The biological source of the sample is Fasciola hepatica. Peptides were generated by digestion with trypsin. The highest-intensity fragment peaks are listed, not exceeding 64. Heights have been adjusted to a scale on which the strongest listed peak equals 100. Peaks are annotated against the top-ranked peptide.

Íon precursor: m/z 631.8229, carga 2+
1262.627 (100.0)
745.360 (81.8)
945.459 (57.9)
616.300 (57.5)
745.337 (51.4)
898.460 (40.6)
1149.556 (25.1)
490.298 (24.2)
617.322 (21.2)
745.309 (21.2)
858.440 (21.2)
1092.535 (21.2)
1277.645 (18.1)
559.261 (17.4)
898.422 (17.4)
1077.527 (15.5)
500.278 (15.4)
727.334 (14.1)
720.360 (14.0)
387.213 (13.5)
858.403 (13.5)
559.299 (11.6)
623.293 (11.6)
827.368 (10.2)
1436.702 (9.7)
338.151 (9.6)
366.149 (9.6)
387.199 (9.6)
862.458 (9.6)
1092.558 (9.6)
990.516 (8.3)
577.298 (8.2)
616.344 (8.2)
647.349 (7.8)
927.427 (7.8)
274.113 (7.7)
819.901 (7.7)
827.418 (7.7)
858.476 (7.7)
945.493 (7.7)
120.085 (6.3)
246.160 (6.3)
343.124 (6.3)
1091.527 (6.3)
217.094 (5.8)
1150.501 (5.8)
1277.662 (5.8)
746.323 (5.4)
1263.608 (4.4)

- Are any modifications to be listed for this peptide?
  The answer is no.

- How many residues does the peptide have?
  Length: 12 residues.

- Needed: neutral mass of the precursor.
  The neutral mass is 1261.631 Da, from (m/z − 1.00728) × 2.

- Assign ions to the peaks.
  y2 +AR	246.160
y6	616.300
y7 +E	745.337
y8 +I	858.440
y9 +S	945.459
y10 +F	1092.535
y11 +G	1149.556
b6	647.349
y7-H2O	727.334
b4-H2O	387.199
b5-H2O	500.278

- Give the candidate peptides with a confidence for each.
  #1 IGFSIEGPSEAR | high